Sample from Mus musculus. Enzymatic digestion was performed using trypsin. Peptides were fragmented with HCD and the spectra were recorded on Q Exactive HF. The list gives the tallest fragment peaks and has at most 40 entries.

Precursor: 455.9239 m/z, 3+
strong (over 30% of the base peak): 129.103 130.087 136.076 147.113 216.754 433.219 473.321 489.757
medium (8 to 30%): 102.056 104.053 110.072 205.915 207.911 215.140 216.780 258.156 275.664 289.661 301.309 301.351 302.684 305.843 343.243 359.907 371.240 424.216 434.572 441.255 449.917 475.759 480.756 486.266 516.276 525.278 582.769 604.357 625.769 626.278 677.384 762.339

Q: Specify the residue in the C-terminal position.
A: Lysine [K].

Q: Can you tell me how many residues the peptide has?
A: It has 13 residues.

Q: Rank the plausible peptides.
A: ARNVHTGELAAVK, probability 99%

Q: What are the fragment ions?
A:
y1	147.113
b4	441.255
b5 2+	289.661
b8 2+	433.219
b9 2+	489.757
b10 2+	525.278
y1-H2O	129.103
y1-NH3	130.087
b8-H2O 2+	424.216
b9-H2O 2+	480.756
b10-H2O 2+	516.276
precursor-H2O 3+	449.917
immonium E	102.056
immonium H	110.072